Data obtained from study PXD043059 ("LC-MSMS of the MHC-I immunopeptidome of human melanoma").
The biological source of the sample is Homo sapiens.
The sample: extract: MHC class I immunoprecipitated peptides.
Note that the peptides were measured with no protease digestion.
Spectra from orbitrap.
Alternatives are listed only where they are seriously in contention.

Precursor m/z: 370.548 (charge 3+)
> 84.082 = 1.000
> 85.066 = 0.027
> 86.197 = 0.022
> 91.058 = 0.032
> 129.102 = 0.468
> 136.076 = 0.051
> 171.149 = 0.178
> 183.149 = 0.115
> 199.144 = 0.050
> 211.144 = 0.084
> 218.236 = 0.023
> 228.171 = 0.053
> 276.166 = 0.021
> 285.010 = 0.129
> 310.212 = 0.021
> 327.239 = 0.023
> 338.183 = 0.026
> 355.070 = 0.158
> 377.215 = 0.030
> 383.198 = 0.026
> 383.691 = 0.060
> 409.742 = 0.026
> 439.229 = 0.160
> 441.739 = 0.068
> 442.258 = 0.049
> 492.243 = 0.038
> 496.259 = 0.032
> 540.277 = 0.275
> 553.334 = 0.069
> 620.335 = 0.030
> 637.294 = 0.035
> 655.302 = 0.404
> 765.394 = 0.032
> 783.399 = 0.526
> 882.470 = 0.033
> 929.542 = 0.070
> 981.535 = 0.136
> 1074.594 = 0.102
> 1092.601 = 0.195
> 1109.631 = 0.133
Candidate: KVVKDTTRY
P(correct): 99%
Modifications: none
Elemental formula: C49H84N14O15
Monoisotopic mass: 1108.6241 Da
Matched intensity: 69%
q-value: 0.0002
Species: Homo sapiens
Measured neutral mass: 1108.622 Da
Ion assignments:
338.183,y2+
439.229,y3+
540.277,y4+
655.302,y5+
783.399,y6+
882.470,y7+
441.739,y7++
981.535,y8+
228.171,b2+
327.239,b3+
637.294,y5-H2O+
765.394,y6-H2O+
383.198,y6-H2O++
383.691,y6-NH3++
211.144,b2-NH3+
310.212,b3-NH3+
553.334,b5-NH3+
1109.631,prec+
171.149,internal VV-CO
199.144,internal VV
84.082,imm. K-NH3
136.076,imm. Y